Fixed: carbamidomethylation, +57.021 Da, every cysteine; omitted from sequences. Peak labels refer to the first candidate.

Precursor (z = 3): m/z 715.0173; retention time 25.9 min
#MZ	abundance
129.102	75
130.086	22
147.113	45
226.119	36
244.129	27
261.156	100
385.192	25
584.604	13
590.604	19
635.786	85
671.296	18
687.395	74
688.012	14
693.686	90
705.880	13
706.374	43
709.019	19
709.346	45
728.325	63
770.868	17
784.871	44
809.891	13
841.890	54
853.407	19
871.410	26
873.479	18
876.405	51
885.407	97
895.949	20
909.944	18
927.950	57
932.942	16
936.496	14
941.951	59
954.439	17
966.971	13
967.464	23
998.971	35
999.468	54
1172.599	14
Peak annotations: 147.113 -> y1, 261.156 -> y2, 873.479 -> y8, 1172.599 -> y11, 385.192 -> b6++, 635.786 -> b11++, 728.325 -> b13++, 784.871 -> b14++, 841.890 -> b15++, 885.407 -> b16++, 941.951 -> b17++, 998.971 -> b18++, 129.102 -> y1-H2O, 130.086 -> y1-NH3, 244.129 -> y2-NH3, 876.405 -> b16-H2O++, 932.942 -> b17-H2O++, 693.686 -> p-CH4SO+++, 709.019 -> p-H2O+++, 709.346 -> p-NH3+++, 999.468 -> b18++ 13C
Assignment: M[+15.9949]PPRRDAMPSDANLNSINK
Match confidence: medium, 80%
Other contenders: MPPRRDAM[+15.9949]PSDANLNSINK - very low, 20%
Neutral mass: 2142.030 Da

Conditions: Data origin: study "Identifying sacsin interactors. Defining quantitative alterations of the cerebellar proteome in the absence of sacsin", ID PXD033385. Species in the dataset: Homo sapiens and Mus musculus. The sample: strain: C57BL/6; material: cerebellum; genotype: wild type; extract: whole tissue lysate (8 M urea); method: Orbitrap Exploris 480. The digest was prepared with trypsin. How were the ions fragmented? By HCD.